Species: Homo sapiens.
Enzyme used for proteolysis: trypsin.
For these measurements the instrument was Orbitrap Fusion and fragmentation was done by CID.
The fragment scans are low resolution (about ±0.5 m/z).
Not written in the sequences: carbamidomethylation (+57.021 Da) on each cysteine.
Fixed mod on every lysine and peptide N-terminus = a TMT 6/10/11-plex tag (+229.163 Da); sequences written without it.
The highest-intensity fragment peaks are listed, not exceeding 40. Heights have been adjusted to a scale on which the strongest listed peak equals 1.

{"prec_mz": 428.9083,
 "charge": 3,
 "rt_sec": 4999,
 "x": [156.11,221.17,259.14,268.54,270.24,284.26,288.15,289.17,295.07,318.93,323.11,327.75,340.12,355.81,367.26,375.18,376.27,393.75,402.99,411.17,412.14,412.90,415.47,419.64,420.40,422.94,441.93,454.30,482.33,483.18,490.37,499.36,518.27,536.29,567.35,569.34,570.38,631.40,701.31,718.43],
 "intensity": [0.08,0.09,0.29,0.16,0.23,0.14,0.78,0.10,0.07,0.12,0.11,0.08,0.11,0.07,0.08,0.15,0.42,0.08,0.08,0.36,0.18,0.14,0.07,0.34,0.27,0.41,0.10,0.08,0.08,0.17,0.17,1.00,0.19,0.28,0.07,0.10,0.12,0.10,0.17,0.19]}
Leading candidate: HSLSLDDIR
Est. probability: 0.99
Mods: only the fixed ones | Chemical formula: C52[13C]4H94N15[15N]O18 | Calculated mass: 1283.7037 Da | Intensity explained: 48% | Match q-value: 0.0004 | Protein's organism: Homo sapiens | Residues whose order the peaks leave open: I8-R9
Fragment assignments:
288.15: y2
518.27: y4
631.40: y5
718.43: y6
367.26: b1
454.30: b2
567.35: b3
284.26: b3(2+)
327.75: b4(2+)
441.93: b6(2+)
499.36: b7(2+)
270.24: y2-H2O
318.93: b4-H2O(2+)
490.37: b7-H2O(2+)
422.94: parent-H2O(3+)